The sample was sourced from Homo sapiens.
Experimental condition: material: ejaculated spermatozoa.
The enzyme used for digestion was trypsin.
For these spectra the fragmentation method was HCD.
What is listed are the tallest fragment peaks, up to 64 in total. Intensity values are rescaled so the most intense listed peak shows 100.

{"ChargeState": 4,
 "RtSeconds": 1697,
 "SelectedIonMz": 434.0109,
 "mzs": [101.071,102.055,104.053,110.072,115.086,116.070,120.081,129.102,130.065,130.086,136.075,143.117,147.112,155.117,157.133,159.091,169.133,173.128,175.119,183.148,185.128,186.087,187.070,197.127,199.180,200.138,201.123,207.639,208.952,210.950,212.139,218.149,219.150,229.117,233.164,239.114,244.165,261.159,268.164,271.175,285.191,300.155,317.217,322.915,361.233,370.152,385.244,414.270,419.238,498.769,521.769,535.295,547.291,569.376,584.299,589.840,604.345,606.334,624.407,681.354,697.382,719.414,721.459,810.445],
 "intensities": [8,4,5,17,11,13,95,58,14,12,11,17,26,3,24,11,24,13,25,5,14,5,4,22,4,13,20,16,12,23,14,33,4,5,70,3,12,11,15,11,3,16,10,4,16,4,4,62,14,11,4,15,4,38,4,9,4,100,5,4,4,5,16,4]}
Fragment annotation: y(1)-H2O+ 129.102; y(1)-NH3+ 130.086; y(1)+ 147.112; a(2)+ 157.133; b(2)+ 185.128; y(2)-H2O+ 200.138; y(2)-NH3+ 201.123; y(4)++ 207.639; y(2)+ 218.149; int(PVA) 268.164; b(3)+ 300.155; y(3)+ 317.217; y(7)++ 361.233; y(4)+ 414.270; y(6)+ 624.407; y(7)+ 721.459
Leading candidate: IAN(+0.98)ILKDKDPPIPVAK (confidence 0.99)
PTMs: deamidation on N3 | Formula: C80H137N19O23 | Mass error: +0.6 ppm | Source protein: Protein disulfide-isomerase A4 (PDIA4, P13667) | Protein's organism: Homo sapiens